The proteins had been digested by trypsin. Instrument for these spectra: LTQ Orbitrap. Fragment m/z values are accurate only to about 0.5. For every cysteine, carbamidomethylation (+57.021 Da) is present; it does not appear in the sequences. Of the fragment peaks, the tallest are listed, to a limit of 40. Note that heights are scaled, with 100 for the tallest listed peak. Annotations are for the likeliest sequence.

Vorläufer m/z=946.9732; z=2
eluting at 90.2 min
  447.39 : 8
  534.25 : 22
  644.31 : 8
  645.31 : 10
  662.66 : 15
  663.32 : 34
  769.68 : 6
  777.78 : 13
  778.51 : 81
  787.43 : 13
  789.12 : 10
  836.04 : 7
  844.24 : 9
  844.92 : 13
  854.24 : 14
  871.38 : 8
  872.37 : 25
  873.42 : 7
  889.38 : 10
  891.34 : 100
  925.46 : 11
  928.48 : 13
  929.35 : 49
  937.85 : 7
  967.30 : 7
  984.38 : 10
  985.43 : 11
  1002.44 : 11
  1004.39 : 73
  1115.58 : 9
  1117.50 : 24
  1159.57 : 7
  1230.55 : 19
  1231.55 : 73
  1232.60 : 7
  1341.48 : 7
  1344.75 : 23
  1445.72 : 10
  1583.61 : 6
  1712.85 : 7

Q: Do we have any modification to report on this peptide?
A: Yes, the following: a heavy SILAC label on R16.

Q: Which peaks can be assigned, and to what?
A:
  534.25 y4
  644.31 b6-H2O
  645.31 b6-NH3 or y5-H2O
  663.32 y5
  778.51 y13-H2O++ or y6
  787.43 y13++
  836.04 y14-H2O++
  844.92 y14++
  871.38 b8-H2O
  872.37 b8-NH3
  889.38 b8
  891.34 y7
  937.85 precursor-H2O++
  984.38 b9-H2O
  985.43 b9-NH3
  1002.44 b9
  1004.39 y8
  1115.58 b10
  1117.50 y9
  1230.55 b11
  1231.55 y10
  1232.60 y10 M+1
  1341.48 b12-H2O
  1344.75 y11
  1445.72 y12
  1583.61 b14
  1712.85 b15

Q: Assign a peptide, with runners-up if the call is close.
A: {"GFDQTINLILDESHER[Label:13C(6)]": "99%"}